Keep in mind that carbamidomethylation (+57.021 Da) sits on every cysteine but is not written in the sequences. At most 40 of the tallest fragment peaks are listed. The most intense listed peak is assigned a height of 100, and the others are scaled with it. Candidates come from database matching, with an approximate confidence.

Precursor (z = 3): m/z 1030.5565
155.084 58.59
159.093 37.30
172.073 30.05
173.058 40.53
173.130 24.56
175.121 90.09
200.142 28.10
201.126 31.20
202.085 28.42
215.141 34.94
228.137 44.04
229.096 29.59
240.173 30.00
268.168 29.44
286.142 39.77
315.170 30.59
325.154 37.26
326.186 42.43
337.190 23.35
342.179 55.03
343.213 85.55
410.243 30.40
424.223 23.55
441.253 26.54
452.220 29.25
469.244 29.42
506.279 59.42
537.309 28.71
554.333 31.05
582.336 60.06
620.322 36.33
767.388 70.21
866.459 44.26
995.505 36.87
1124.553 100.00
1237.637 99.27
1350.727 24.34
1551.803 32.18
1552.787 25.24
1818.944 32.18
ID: no reliable match

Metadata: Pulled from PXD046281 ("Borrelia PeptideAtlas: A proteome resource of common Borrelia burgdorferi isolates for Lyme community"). Taxon: Borreliella burgdorferi.